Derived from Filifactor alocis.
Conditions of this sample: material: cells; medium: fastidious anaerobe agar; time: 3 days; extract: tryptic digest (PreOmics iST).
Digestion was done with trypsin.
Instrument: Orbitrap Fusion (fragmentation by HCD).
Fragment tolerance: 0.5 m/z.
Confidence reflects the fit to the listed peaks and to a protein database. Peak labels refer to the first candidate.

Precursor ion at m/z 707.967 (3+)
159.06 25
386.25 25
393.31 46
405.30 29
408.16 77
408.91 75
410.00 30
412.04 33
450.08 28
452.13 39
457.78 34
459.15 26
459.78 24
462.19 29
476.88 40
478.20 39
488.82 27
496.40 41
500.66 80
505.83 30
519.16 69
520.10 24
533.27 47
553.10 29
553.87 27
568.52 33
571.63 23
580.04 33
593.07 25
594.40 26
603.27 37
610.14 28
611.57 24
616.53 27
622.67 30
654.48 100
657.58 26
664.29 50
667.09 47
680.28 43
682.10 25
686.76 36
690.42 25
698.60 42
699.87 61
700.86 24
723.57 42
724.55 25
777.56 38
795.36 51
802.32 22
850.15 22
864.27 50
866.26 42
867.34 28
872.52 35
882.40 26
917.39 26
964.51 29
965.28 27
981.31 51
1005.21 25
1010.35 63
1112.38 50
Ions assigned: b10 at 1010.35, y11 2+ at 699.87, y7 at 981.31, b14 2+ or b8 at 795.36, y8 at 1112.38, y10 2+ at 664.29, y4 at 533.27, b6 at 667.09, y5 at 680.28, y6 at 866.26, b10 2+ at 505.83, y6 M+1 at 867.34, b9 at 882.40, y17 2+ at 1005.21, W immonium at 159.06, b11 2+ at 571.63
Sequence: LGETHEGASQMDWM(ox)EQEK
Est. probability: 98%
Modified residues: oxidation on M14 | Formula: C87H132N24O34S2 | Bond coverage: 10 of 17 | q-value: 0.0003 | Protein match: Elongation factor G (fusA, D6GR12) | Precursor neutral mass: 2120.879 Da | Order taken from the database: G2-E6, E15-K18